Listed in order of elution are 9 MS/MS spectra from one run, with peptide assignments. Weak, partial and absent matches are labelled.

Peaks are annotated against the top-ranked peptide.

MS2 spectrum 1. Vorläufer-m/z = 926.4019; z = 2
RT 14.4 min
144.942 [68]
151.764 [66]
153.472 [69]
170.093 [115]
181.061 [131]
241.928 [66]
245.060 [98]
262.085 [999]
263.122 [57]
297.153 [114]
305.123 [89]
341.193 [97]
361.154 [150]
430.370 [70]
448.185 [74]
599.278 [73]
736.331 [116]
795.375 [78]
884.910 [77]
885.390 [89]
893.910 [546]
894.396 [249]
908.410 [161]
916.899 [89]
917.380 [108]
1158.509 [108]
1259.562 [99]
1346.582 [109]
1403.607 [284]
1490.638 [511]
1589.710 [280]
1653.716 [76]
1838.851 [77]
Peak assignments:
m/z 341.193: y3
m/z 599.278: y5
m/z 736.331: y6
m/z 908.410: y8
m/z 1158.509: y10
m/z 1259.562: y11
m/z 1346.582: y12
m/z 1403.607: y13
m/z 1490.638: y14
m/z 1589.710: y15
m/z 795.375: y15^2
m/z 262.085: b2
m/z 361.154: b3
m/z 448.185: b4
m/z 245.060: b2-NH3
m/z 297.153: b3-CH4SO
m/z 916.899: precursor-H2O^2
m/z 917.380: precursor-NH3^2
Proposed peptide: NM[+15.9949]VSGSTSYTAHEEHGK selected as M+1 (prob. 99%)
Modifications: oxidation on M2
Matched intensity: 66%
Backbone bonds with an ion: 10 of 16
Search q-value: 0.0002

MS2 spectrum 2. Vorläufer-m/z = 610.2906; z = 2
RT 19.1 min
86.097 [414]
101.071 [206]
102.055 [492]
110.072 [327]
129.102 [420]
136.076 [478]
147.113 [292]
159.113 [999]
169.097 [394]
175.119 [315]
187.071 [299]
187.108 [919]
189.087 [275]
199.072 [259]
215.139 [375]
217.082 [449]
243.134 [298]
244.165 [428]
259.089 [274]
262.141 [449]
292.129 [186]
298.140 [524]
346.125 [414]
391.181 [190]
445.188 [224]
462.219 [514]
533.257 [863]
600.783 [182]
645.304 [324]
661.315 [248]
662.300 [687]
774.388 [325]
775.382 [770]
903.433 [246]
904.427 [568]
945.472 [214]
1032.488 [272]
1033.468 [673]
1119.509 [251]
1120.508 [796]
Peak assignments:
m/z 147.113: y1
m/z 262.141: y2
m/z 391.181: y3
m/z 462.219: y4
m/z 533.257: y5
m/z 662.300: y6
m/z 775.382: y7
m/z 904.427: y8
m/z 1033.468: y9
m/z 1120.508: y10
m/z 187.108: b2
m/z 445.188: b4
m/z 129.102: y1-H2O
m/z 169.097: b2-H2O
m/z 298.140: b3-H2O
m/z 159.113: a2
m/z 189.087: internal SE-CO
m/z 199.072: internal SE-H2O
m/z 215.139: internal EL-CO
m/z 217.082: internal SE
m/z 243.134: internal EL
m/z 346.125: internal SEE
m/z 86.097: imm. L/I
m/z 102.055: imm. E
Proposed peptide: VSEELQ[+0.9840]AAEDK (prob. 98%)
Modifications: deamidation on Q6
Matched intensity: 73%
Backbone bonds with an ion: 10 of 10
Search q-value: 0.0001

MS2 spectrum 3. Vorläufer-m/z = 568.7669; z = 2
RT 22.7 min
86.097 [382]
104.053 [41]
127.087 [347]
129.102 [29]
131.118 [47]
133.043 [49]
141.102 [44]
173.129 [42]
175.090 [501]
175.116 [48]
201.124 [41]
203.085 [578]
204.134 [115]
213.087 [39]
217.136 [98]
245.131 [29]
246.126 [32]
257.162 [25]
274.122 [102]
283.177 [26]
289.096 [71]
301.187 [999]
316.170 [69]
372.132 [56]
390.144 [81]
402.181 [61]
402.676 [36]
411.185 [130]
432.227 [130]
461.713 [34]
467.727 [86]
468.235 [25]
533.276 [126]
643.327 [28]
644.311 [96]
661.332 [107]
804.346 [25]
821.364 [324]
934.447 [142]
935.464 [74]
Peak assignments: no assignments
Proposed peptide: unknown

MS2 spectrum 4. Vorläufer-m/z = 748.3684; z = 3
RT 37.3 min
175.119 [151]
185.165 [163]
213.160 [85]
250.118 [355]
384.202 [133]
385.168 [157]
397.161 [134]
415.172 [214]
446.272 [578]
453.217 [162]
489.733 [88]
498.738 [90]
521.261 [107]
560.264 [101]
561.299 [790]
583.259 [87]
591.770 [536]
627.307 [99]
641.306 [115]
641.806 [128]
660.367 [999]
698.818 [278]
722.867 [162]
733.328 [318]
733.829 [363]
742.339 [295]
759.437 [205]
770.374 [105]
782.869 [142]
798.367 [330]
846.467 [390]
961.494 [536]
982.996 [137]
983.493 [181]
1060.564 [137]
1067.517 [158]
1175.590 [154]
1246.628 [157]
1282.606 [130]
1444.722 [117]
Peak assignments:
m/z 175.119: y1
m/z 446.272: y4
m/z 561.299: y5
m/z 660.367: y6
m/z 759.437: y7
m/z 846.467: y8
m/z 961.494: y9
m/z 1060.564: y10
m/z 1175.590: y11
m/z 1246.628: y12
m/z 1444.722: y14
m/z 722.867: y14^2
m/z 982.996: y18^2
m/z 415.172: b3
m/z 798.367: b6
m/z 498.738: b8^2
m/z 591.770: b10^2
m/z 641.306: b11^2
m/z 698.818: b12^2
m/z 742.339: b13^2
m/z 397.161: b3-H2O
m/z 489.733: b8-H2O^2
m/z 583.259: b10-NH3^2
m/z 733.328: b13-H2O^2
m/z 782.869: b14-H2O^2
m/z 250.118: a2
m/z 770.374: a6
m/z 384.202: internal HFV
m/z 521.261: internal HFVH
m/z 641.806: b11^2+i
m/z 733.829: b13-H2O^2+i
m/z 983.493: y18^2+i
Proposed peptide: NYHFVHPTADVDSVVN[+0.9840]GTIR selected as M+1 (prob. 90%)
Modifications: deamidation on N16
Matched intensity: 89%
Backbone bonds with an ion: 13 of 19

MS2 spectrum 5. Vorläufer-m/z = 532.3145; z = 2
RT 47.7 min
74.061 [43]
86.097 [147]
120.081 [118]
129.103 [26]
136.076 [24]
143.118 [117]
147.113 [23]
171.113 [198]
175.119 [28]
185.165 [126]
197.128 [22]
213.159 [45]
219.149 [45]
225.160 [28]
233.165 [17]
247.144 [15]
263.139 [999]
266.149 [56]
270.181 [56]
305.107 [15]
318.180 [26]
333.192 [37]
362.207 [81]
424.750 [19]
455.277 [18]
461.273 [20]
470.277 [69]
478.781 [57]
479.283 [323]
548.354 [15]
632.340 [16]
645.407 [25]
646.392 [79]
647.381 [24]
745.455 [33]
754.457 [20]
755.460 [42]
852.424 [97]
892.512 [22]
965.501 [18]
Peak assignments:
m/z 147.113: y1
m/z 892.512: y8
m/z 171.113: b2
m/z 318.180: b3
m/z 129.103: y1-H2O
m/z 143.118: a2
m/z 86.097: imm. L/I
m/z 120.081: imm. F
Proposed peptide: GIFVSVVVDK selected as M+1 (prob. 35%)

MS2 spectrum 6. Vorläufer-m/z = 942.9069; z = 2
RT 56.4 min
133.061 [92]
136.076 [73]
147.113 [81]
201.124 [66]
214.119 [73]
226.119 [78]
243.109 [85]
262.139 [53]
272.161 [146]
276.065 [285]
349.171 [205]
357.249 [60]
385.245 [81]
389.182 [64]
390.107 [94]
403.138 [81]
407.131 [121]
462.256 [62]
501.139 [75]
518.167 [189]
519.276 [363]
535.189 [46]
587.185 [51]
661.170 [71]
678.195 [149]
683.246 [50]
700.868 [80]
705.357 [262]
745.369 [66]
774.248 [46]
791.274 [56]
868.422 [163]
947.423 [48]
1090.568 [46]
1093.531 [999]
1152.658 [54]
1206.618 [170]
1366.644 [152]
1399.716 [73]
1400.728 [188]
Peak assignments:
m/z 147.113: y1
m/z 262.139: y2
m/z 349.171: y3
m/z 462.256: y4
m/z 519.276: y5
m/z 705.357: y6
m/z 868.422: y7
m/z 1093.531: y9
m/z 1206.618: y10
m/z 1366.644: y11
m/z 276.065: b2
m/z 390.107: b3
m/z 518.167: b4
m/z 678.195: b5
m/z 791.274: b6
m/z 501.139: b4-NH3
m/z 661.170: b5-NH3
m/z 774.248: b6-NH3
m/z 201.124: internal LS
m/z 226.119: internal PQ
m/z 243.109: internal NQ
m/z 389.182: internal PQY
m/z 403.138: internal C[+57.0215]NQ
m/z 745.369: internal PQYWGL
m/z 136.076: imm. Y
Proposed peptide: DC[+57.0215]NQC[+57.0215]LPQYWGLSDK selected as M+1 (prob. 99%)
Modifications: carbamidomethylation on C2 and carbamidomethylation on C5
Matched intensity: 77%
Backbone bonds with an ion: 12 of 14
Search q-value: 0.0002

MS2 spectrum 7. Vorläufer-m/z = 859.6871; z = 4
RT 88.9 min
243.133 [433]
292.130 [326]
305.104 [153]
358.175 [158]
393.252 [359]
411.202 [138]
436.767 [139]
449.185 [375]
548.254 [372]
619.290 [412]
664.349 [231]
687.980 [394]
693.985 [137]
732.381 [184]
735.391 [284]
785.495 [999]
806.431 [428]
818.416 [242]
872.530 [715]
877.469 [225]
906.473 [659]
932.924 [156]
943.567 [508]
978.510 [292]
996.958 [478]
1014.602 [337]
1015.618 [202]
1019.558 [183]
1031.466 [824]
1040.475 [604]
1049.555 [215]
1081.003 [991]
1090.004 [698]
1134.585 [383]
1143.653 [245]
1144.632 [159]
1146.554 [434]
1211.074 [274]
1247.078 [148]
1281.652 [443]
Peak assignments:
m/z 785.495: y7
m/z 393.252: y7^2
m/z 872.530: y8
m/z 436.767: y8^2
m/z 943.567: y9
m/z 1014.602: y10
m/z 1143.653: y11
m/z 1134.585: y22^2
m/z 932.924: b17^2
m/z 996.958: b18^2
m/z 1040.475: b19^2
m/z 693.985: b19^3
m/z 1090.004: b20^2
m/z 1146.554: b21^2
m/z 1211.074: b22^2
m/z 1031.466: b19-H2O^2
m/z 1081.003: b20-H2O^2
m/z 243.133: internal LE
Proposed peptide: NSN[+0.9840]SLIHWTLDSAEHSAQSVLEAASPAMILLK selected as M+1 (prob. 70%); alternatively N[+0.9840]SNSLIHWTLDSAEHSAQSVLEAASPAMILLK selected as M+1 (prob. 15%)

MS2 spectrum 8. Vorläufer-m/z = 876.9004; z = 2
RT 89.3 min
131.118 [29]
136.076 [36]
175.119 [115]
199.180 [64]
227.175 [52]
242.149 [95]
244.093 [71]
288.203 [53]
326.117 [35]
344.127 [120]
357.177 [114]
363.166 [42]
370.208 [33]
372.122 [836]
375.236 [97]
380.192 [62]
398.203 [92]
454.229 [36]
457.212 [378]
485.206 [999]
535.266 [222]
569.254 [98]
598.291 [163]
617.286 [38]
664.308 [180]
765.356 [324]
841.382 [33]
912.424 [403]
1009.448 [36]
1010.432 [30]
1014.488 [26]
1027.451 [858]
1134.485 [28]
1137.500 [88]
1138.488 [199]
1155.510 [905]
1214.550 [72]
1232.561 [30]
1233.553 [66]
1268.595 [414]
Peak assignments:
m/z 175.119: y1
m/z 288.203: y2
m/z 375.236: y3
m/z 535.266: y4
m/z 664.308: y5
m/z 765.356: y6
m/z 912.424: y7
m/z 1027.451: y8
m/z 1155.510: y9
m/z 1268.595: y10
m/z 372.122: b3
m/z 485.206: b4
m/z 598.291: b5
m/z 841.382: b7
m/z 1009.448: y8-H2O
m/z 1010.432: y8-NH3
m/z 1137.500: y9-H2O
m/z 1138.488: y9-NH3
m/z 569.254: y9-H2O^2
m/z 344.127: a3
m/z 457.212: a4
m/z 199.180: internal LL-CO
m/z 227.175: internal LL
m/z 242.149: internal LQ
m/z 244.093: internal QD
m/z 357.177: internal LQD
Proposed peptide: C[+39.9949]DLLLQDFTEC[+57.0215]SLR (prob. 70%)

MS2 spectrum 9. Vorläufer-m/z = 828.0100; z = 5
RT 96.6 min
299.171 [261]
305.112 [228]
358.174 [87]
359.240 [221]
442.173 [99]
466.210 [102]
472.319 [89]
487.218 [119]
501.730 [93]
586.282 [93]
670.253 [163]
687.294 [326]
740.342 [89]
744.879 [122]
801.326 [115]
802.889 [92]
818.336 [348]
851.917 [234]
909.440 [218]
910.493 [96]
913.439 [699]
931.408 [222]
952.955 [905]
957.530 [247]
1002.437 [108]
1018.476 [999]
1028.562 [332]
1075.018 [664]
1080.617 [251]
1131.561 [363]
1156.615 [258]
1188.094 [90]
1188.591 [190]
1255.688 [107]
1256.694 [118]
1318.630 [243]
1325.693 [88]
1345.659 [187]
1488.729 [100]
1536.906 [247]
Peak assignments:
m/z 913.439: y8
m/z 1318.630: y11
m/z 1488.729: y13
m/z 744.879: y13^2
m/z 851.917: y15^2
m/z 909.440: y16^2
m/z 952.955: y17^2
m/z 1018.476: y18^2
m/z 1075.018: y19^2
m/z 1131.561: y20^2
m/z 1188.094: y21^2
m/z 1345.659: y24^2
m/z 687.294: b7
m/z 818.336: b8
m/z 931.408: b9
m/z 1002.437: b10
m/z 1188.591: y21^2+i
Proposed peptide: DNDSLAAMLAAEIQSDLLILMSDVDGIYNKPPWEEGAK selected as M+3 (prob. 90%)
Modifications: none
Matched intensity: 63%
Backbone bonds with an ion: 15 of 37
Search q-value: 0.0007

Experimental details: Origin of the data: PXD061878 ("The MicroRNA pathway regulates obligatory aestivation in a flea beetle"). Sample organism: Psylliodes chrysocephalus. Protein digestion was performed with trypsin. Fragment spectra were generated by HCD and measured on Q Exactive.